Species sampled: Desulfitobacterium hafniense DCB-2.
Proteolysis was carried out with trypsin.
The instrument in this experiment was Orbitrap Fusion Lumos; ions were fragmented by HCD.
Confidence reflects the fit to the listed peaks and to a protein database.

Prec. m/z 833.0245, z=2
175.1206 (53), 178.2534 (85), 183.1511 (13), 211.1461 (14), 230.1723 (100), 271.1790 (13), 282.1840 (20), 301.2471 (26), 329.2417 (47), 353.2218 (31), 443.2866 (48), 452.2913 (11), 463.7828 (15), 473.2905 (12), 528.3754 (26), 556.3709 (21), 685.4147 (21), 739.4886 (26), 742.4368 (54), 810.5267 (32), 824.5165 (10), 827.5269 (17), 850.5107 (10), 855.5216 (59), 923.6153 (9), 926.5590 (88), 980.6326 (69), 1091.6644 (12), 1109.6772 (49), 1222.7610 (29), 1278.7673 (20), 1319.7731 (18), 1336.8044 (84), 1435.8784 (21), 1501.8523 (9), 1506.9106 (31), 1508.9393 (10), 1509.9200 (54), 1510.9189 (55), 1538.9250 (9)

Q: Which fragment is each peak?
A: 230.1723 intact tag, 926.5590 b7, 1336.8044 y13, 980.6326 y10, 855.5216 b6, 742.4368 b5, 175.1206 y1, 1109.6772 y11, 443.2866 b2, 329.2417 b1, 810.5267 y8, 353.2218 APLA internal, 1222.7610 y12, 528.3754 a3, 739.4886 y7, 301.2471 a1, 556.3709 b3, 685.4147 b4, 282.1840 IAP internal, 1278.7673 b11, 1319.7731 y13-NH3, 827.5269 a6, 211.1461 PL internal, 183.1511 PL-CO internal, 271.1790 y2-NH3, 1091.6644 y11-H2O, 452.2913 PLAAV internal, 824.5165 p-NH3 2+, 923.6153 y9

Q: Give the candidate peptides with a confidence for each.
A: [TMT6plex]-VNLEGIAPLAAVIR [confident]